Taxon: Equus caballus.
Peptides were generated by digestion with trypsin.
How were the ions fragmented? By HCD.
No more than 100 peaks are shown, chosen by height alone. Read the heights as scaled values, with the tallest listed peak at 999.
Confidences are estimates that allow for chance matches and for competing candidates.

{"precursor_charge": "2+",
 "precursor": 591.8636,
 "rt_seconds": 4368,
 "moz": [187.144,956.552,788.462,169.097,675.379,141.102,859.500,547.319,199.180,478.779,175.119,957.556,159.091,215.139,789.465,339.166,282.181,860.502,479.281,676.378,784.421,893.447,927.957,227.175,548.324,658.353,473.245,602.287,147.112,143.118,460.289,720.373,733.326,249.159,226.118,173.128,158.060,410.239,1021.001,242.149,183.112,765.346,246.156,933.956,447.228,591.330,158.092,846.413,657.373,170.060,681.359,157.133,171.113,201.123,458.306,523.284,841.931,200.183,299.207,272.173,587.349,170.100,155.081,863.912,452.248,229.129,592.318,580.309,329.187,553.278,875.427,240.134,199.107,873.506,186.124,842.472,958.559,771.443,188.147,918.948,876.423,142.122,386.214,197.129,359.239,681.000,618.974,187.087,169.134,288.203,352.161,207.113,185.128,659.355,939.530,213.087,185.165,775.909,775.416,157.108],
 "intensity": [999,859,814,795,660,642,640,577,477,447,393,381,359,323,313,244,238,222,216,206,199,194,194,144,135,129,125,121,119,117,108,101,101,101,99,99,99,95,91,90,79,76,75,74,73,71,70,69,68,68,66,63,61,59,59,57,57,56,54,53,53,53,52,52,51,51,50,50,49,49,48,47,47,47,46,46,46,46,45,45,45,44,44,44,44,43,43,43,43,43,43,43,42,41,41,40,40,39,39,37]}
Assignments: y1 +R = 175.119; y2 +A = 246.156; y3 +I = 359.239; y4 +T = 460.289; y5 +S = 547.319; y6 +Q = 675.379; y7 +L = 788.462; y8 +A = 859.500; y9 +P = 956.552; y9^2+ = 478.779; b2 +LL = 227.175; y1-H2O = 157.108; y1-NH3 = 158.092; y2-NH3 = 229.129; y6-H2O = 657.373; y6-NH3 = 658.353; y6-H2O^2+ = 329.187; y8-NH3 = 842.472; y9-NH3 = 939.530; a2 = 199.180; int(PA-CO) = 141.102; int(AL-CO) = 157.133; int(PA) = 169.097; int(AL) = 185.128; int(TI-CO) = 187.144; int(TI-H2O) = 197.129; int(TI) = 215.139; int(LQ) = 242.149; int(LPA) = 282.181; int(PALQ) = 410.239; int(PA) 13C = 170.100; int(TI-CO) 13C = 188.147; a2 13C = 200.183; y9^2+ 13C = 479.281; y5 13C = 548.324; y6-NH3 13C = 659.355; y6 13C = 676.378; y7 13C = 789.465; y8 13C = 860.502; y9 13C = 957.556; y9 13C2 = 958.559
Shortlist:
1. LLPALQSTIAR (99%)
PTMs: none | Share of listed intensity explained: 70% | Backbone bonds with an ion: 9 of 10 | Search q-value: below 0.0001 | Precursor neutral mass: 1181.713 Da